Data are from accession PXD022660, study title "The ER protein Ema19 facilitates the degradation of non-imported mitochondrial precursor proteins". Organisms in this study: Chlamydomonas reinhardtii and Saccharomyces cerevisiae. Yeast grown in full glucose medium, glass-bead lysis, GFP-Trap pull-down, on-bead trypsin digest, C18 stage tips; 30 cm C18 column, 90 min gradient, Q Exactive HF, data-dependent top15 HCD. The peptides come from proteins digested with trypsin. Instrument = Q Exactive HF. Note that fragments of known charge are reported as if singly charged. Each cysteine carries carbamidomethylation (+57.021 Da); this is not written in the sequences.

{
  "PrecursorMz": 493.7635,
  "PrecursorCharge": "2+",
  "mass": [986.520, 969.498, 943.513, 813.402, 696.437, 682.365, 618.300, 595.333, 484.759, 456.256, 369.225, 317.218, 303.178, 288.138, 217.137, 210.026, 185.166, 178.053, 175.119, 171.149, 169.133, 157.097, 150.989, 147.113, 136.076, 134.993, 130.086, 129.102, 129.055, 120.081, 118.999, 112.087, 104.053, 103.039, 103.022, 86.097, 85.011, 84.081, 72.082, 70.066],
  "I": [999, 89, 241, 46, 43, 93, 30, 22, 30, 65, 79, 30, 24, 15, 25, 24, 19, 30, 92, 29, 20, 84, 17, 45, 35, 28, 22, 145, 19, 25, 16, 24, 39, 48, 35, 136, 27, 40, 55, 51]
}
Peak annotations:
| m/z | ion |
|---|---|
| 175.119 | y1 +R |
| 369.225 | y3 +PP |
| 157.097 | b1 +(+43.01)-L |
| 288.138 | b2 +M |
| 618.300 | b5 +SSR |
| 595.333 | y5-NH3 |
| 682.365 | y6-NH3 |
| 813.402 | y7-NH3 |
| 129.102 | a1 |
| 484.759 | prec-H2O++ |
| 986.520 | prec |
| 70.066 | Imm-P |
| 86.097 | Imm-L/I |
| 104.053 | Imm-M |
| 112.087 | Imm-R-NH3 |
Call: (+43.01)-LMSSRPPR
Estimated probability: 0.90
Formula: C40H71N15O12S | Monoisotopic mass: 985.5127 Da | Error: -0.3 ppm | Share of listed intensity explained: 64% | Protein: Multifunctional protein URA2 (URA2, P07259) | Protein positions: 1883-1890 | Protein's organism: Saccharomyces cerevisiae | Precursor neutral mass: 985.512 Da | Residues whose order the peaks leave open: S3-R5